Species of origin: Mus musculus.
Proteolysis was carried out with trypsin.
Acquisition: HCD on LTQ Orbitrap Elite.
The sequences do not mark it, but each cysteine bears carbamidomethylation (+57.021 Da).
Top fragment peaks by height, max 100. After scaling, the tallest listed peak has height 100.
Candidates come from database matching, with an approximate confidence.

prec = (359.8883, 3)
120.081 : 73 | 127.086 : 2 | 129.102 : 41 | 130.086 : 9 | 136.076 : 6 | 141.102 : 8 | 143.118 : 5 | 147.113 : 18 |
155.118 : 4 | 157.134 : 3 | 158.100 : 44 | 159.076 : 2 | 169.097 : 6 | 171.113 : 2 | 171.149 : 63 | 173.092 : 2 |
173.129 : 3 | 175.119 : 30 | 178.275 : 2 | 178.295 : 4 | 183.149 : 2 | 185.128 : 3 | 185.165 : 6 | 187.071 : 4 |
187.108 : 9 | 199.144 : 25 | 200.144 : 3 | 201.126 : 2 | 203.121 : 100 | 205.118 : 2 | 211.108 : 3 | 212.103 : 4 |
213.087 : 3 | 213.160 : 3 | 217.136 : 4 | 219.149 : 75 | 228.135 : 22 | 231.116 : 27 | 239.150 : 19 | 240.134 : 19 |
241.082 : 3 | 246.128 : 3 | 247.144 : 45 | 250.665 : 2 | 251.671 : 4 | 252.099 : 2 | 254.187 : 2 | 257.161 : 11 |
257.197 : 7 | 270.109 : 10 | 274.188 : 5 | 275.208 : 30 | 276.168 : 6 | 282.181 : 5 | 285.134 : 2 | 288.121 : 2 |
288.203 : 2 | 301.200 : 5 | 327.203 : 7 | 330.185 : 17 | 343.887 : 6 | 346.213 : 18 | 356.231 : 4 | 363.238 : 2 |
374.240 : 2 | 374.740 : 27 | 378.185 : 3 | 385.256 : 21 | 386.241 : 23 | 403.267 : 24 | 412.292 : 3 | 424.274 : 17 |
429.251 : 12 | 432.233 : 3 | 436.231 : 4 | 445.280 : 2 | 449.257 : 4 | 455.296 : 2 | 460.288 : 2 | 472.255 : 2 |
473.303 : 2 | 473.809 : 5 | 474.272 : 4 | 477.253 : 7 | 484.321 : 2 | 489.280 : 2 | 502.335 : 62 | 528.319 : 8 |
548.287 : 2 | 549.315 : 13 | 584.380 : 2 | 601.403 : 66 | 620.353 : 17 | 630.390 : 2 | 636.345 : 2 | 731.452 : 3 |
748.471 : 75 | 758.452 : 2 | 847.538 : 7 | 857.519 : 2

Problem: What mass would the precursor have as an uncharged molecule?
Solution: 1076.643 Da = 3 × (m/z − 1.00728).

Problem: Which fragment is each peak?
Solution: 147.11 y1 +K | 275.21 y2 +K | 403.27 y3 +Q | 502.34 y4 +V | 251.67 y4++ | 601.40 y5 +V | 748.47 y6 +F | 374.74 y6++ | 847.54 y7 +V | 424.27 y7++ | 473.81 y8++ +V | 231.12 b2 +MV | 330.19 b3 +V | 477.25 b4 +F | 129.10 y1-H2O | 130.09 y1-NH3 | 257.20 y2-H2O | 385.26 y3-H2O | 386.24 y3-NH3 | 484.32 y4-H2O | 584.38 y5-NH3 | 731.45 y6-NH3 | 203.12 a2 | 449.26 a4 | 171.15 int(VV-CO) | 199.14 int(VV) | 219.15 int(VF-CO) | 228.14 int(VQ) | 247.14 int(VF) | 257.16 int(QK) | 327.20 int(VVQ) | 346.21 int(VVF) | 356.23 int(VQK) | 445.28 int(VVFV) | 455.30 int(VVQK) | 474.27 int(FVVQ) | 120.08 Imm-F

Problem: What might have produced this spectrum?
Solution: MVVFVVQKK
ID confidence: very high
Not ruled out: none

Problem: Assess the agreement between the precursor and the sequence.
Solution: Theoretical m/z 359.8878; mass error +1.3 ppm.

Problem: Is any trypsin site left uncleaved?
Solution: The enzyme failed to cut after K8, giving a count of 1.